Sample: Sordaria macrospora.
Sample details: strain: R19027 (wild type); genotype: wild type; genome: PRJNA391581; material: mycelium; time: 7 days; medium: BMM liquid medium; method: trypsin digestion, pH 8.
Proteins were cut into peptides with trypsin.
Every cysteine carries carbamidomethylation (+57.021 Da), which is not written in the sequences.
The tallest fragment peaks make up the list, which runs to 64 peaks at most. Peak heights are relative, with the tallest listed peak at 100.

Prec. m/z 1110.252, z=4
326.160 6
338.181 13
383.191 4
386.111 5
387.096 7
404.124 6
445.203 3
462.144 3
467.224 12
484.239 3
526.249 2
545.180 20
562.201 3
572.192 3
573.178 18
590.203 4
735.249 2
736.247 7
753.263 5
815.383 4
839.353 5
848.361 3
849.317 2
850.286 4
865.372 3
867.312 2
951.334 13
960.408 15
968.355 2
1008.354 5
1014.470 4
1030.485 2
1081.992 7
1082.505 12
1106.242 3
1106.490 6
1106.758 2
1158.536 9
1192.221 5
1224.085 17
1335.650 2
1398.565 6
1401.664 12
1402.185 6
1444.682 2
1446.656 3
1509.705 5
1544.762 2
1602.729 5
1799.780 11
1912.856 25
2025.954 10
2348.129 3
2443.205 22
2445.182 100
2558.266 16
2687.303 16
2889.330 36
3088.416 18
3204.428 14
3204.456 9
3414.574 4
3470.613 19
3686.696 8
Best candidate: QCDWYNTGPLDAESDELPALHIIASSRPPEDQYSDEYR
Chance of being right: 0.90
PTMs: only the fixed ones; Molecular formula: C192H281N51O69S; Calculated mass: 4436.9768 Da; Backbone bonds with an ion: 15 of 37; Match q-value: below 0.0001; Species: Sordaria macrospora; Measured neutral mass: 4436.979 Da
Fragment ions: y16 = 1912.86 | y31 = 3470.61 | b4-NH3 = 573.18 | y27 = 3088.42 | y7 = 960.41 | b7-NH3 = 951.33 | y2 = 338.18 | y3 = 467.22 | y15 = 1799.78 | y17 = 2025.95 | b3-NH3 = 387.10 | y18^2 = 1081.99 | b5-NH3 = 736.25 | b3 = 404.12 | y11 = 1398.57 | b5 = 753.26 | b3-H2O = 386.11 | b8-NH3 = 1008.35 | b4 = 590.20 | int. GPLD = 383.19 | b6-NH3 = 850.29 | int. CDW = 462.14 | b4-H2O = 572.19 | b5-H2O = 735.25 | b6 = 867.31 | b7 = 968.36 | y25^2 = 1444.68 | int. PLDAE = 526.25